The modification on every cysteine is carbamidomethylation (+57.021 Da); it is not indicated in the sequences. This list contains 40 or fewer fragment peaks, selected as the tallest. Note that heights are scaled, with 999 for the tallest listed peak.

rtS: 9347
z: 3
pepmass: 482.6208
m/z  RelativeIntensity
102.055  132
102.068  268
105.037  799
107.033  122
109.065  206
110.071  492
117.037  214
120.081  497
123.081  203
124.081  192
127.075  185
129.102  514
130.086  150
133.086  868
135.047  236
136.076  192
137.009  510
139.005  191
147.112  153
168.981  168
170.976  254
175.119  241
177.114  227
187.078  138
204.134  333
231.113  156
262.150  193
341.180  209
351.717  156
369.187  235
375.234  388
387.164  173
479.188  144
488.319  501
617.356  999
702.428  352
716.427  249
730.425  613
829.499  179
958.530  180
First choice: LSRPYLVELLSR, 99%
Modifications: none
Elemental formula: C66H112N18O18
Theoretical neutral mass: 1444.8402 Da
Error: +0.3 ppm
Matched intensity: 35%
Measured neutral mass: 1444.841 Da
Interpreted peaks: 102.06 Imm-E; 136.08 Imm-Y; 175.12 y1; 262.15 y2; 375.23 y3; 488.32 y4; 617.36 y5; 702.43 a6; 716.43 y6; 730.43 b6; 829.50 b7; 958.53 b8

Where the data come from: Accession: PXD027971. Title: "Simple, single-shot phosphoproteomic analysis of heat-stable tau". Organisms in this study: Macaca mulatta and Rattus norvegicus. Recorded for this sample: material: dorsolateral prefrontal cortex; time: 25.3 years of age; age group: aged; extract: heat-stable fraction, total lysate (unenriched). The digestion used trypsin. Mass spectrometer: Q Exactive.